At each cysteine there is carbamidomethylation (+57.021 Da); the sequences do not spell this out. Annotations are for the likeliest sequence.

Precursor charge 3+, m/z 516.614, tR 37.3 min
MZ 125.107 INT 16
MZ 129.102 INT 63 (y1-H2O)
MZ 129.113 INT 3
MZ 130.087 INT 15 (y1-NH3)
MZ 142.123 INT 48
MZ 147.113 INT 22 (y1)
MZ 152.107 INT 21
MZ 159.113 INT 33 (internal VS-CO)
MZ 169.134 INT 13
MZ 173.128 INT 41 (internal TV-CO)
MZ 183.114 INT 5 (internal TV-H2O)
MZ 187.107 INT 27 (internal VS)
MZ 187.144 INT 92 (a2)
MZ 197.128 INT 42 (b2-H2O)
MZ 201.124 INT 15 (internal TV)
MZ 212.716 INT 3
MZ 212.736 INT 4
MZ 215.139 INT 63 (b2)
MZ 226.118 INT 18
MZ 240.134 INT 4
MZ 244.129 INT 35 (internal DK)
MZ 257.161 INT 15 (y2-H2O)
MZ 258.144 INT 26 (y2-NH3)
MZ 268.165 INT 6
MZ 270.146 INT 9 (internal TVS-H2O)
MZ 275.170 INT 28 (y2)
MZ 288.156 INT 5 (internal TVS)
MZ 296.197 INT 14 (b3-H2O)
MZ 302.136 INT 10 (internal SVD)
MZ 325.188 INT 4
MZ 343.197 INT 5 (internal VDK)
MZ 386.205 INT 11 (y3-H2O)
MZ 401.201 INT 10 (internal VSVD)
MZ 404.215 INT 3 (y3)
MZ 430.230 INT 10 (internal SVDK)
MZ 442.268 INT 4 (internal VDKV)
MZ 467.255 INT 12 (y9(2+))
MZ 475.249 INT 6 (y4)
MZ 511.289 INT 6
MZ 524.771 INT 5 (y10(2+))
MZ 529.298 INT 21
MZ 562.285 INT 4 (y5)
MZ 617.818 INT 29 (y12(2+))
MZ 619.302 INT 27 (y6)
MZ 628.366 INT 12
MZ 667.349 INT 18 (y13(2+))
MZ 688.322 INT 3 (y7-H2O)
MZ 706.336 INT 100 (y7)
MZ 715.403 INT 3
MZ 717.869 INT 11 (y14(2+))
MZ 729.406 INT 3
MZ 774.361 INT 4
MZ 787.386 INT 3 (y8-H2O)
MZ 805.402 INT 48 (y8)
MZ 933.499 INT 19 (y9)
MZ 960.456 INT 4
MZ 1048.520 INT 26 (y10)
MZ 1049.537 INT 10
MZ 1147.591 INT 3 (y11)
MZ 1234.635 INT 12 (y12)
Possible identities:
1. LTVSVDKVSGSAEQK: confident
Modified residues: none
Monoisotopic mass: 1546.8203 Da
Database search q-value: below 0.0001
Precursor neutral mass: 1546.820 Da

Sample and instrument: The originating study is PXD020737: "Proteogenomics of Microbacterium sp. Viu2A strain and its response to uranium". Sample from Microbacterium sp. Experimental condition: strain: Viu2A. Peptides were produced with trypsin as the protease. Tandem mass spectra were obtained on Q Exactive HF.